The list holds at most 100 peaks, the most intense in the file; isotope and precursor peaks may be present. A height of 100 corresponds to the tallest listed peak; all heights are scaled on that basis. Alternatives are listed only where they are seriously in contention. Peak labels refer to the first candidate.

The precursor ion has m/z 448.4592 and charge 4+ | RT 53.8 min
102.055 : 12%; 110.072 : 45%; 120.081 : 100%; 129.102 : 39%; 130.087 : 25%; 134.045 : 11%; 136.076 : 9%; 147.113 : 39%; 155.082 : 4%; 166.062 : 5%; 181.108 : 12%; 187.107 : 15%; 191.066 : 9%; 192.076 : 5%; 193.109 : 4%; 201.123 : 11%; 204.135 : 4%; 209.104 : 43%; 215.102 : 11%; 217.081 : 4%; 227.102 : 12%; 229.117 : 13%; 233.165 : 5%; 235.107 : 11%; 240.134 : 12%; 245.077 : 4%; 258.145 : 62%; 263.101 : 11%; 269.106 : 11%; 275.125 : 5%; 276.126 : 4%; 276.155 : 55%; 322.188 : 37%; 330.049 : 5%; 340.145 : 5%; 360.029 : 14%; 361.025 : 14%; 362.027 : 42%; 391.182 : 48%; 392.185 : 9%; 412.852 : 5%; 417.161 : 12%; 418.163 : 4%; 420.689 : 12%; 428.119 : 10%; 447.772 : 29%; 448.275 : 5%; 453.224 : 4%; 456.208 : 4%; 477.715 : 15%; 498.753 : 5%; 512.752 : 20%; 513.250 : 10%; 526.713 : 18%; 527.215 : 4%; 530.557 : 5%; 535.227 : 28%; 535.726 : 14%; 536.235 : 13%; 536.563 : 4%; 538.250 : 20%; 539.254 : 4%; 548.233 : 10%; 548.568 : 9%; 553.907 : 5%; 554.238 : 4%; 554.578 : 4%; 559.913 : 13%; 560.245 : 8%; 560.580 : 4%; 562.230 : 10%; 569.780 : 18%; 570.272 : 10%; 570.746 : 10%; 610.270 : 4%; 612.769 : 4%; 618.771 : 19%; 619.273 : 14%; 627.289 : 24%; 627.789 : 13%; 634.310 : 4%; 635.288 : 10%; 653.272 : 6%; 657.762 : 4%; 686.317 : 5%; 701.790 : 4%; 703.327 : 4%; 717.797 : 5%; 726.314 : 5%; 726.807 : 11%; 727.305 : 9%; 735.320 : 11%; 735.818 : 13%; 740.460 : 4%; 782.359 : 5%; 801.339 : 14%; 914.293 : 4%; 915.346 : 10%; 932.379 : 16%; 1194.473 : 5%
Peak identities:
102.055	imm(E)
110.072	imm(H)
120.081	imm(F)
129.102	y1-H2O+
130.087	y1-NH3+
147.113	y1+
181.108	internal AH-CO
209.104	internal AH
217.081	internal DE-CO
235.107	internal DF-CO
245.077	internal DE
258.145	y2-H2O+
263.101	internal DF
269.106	internal HM
276.155	y2+
322.188	b3+
340.145	internal AHM
391.182	y3+
392.185	y3+ 13C
453.224	b4+
512.752	b9++
513.250	b9++ 13C
538.250	y4+
539.254	y4+ 13C
559.913	y14+++
560.245	y14+++ 13C
560.580	y14+++ 13C2
569.780	b10++
610.270	y10-H2O++
618.771	b11-NH3++
619.273	b11-NH3++ 13C
627.289	b11++
627.789	b11++ 13C
653.272	y5+
726.314	y12-H2O++
726.807	y12-NH3++
727.305	y12-NH3++ 13C
735.320	y12++
735.818	y12++ 13C
Suggested sequence: LAHMTARNENDFDEK
Conf.: 0.99
Mods: none
Error: +1.3 ppm
Protein: Mesoderm induction early response protein 1 (MIER1, Q8N108)
Protein's organism: Homo sapiens
Precursor neutral mass: 1789.808 Da

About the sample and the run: Species: Homo sapiens. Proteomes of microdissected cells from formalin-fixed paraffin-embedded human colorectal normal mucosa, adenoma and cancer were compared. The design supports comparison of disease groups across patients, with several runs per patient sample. Experimental condition: material: colorectal tissue, microdissected cells (FFPE); clinical group: normal mucosa. The peptides come from proteins digested with trypsin. Frag. method: HCD.